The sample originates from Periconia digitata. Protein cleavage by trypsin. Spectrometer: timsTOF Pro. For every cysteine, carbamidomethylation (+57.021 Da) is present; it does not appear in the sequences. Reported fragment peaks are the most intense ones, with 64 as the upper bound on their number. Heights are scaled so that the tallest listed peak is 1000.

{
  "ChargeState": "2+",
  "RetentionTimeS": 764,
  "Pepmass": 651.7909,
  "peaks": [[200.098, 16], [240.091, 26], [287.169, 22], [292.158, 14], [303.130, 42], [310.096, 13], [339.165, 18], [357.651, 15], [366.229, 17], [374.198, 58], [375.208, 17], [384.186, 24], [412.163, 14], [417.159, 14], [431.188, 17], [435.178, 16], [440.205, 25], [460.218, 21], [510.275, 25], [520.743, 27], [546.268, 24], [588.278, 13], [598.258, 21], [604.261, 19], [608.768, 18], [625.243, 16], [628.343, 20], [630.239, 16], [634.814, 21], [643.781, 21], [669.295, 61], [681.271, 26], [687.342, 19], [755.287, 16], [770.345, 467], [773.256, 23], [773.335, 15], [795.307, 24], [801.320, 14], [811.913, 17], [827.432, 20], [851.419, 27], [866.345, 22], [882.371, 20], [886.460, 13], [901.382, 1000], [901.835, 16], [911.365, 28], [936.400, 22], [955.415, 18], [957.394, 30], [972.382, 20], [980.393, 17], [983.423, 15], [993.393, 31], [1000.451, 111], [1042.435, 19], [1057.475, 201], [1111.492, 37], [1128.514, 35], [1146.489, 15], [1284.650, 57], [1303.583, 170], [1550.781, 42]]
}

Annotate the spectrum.
- y5, 669.295
- y6, 770.345
- y7, 901.382
- y8, 1000.451
- y9, 1057.475
- y10, 1128.514
- b4, 303.130
- b10, 993.393
- y8-NH3, 983.423
- y10-NH3, 1111.492
- b5-H2O, 384.186

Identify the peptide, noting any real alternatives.
  SSAGVMTCAQYK 0.99

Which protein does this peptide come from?
Alpha-galactosidase (PDIGIT_LOCUS11921, A0A9W4UPK4), residues 118 to 129.

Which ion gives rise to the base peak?
The ion y7 accounts for m/z 901.382: the last 7 residues (MTCAQYK), charge 1+.